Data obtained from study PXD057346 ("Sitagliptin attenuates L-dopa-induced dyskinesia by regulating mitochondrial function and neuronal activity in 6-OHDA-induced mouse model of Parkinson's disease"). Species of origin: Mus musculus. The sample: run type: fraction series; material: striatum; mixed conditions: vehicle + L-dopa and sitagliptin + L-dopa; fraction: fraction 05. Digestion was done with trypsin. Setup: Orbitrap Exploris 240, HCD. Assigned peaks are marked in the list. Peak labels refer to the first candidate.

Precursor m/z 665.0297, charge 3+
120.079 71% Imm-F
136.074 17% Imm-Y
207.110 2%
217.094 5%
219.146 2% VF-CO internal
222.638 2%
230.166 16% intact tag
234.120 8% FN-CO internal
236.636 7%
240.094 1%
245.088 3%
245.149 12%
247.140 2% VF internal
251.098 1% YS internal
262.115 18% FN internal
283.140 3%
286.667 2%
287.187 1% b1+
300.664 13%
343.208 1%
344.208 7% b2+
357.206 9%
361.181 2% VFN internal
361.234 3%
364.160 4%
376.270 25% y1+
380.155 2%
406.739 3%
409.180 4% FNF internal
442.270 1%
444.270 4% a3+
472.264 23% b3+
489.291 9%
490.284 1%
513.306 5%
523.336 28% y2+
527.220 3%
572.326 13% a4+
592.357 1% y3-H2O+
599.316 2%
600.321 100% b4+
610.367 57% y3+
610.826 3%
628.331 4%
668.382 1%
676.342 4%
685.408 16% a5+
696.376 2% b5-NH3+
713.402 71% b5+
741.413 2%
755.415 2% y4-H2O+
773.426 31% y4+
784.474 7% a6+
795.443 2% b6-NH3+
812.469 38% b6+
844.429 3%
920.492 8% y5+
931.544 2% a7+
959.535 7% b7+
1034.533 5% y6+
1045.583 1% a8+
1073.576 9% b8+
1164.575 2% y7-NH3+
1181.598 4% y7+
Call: (+229.16)-GGQQLVFNFYSFK(+229.16)
Confidence: 0.99
Competing matches: none close
PTMs: a TMT 6/10/11-plex tag on the N-terminus and a TMT 6/10/11-plex tag on K13
From protein: Ankyrin-3 (Ank3, G5E8K5)
Species: Mus musculus
Measured neutral mass: 1992.067 Da
Residues whose order the peaks leave open: none